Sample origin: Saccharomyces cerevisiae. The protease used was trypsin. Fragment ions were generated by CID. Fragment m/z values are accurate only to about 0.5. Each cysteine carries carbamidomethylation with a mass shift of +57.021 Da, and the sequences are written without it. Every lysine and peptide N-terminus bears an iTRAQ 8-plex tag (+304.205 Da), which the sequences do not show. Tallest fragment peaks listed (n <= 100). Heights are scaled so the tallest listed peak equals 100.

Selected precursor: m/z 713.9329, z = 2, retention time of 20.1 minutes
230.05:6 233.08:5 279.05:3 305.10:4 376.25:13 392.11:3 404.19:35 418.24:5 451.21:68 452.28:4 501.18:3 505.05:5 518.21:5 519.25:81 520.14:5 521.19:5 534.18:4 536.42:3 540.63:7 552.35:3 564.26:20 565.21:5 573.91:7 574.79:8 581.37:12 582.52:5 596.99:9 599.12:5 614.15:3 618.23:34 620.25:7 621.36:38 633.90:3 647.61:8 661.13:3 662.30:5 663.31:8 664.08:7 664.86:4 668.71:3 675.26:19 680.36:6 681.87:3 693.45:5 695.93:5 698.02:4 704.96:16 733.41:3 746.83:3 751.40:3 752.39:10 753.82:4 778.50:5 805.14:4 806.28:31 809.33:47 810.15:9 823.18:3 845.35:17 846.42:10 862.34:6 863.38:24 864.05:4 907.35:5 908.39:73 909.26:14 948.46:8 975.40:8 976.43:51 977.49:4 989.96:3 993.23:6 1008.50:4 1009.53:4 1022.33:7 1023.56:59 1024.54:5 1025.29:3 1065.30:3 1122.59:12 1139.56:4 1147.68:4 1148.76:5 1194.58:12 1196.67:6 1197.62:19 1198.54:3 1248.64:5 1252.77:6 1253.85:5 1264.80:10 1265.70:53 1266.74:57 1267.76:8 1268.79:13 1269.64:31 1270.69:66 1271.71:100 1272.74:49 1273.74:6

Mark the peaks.
  451.21 y(1) +K
  564.26 y(2) +I
  621.36 y(3) +G
  752.39 y(4) +M
  809.33 y(5) +G
  908.39 y(6) +V
  1023.56 y(7) +D
  404.19 b(1) +V
  519.25 b(2) +D
  618.23 b(3) +V
  675.26 b(4) +G
  806.28 b(5) +M
  863.38 b(6) +G
  976.43 b(7) +I
  501.18 b(2)-H2O
  845.35 b(6)-H2O
  376.25 a(1)
  948.46 a(7)
  704.96 prec-H2O(2+)
  452.28 y(1) iso1
  520.14 b(2) iso1
  565.21 y(2) iso1
  810.15 y(5) iso1
  846.42 b(6)-H2O iso1
  909.26 y(6) iso1
  977.49 b(7) iso1
  1024.54 y(7) iso1

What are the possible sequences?
VDVGMGIK
Match probability: 0.99
Other candidates: none found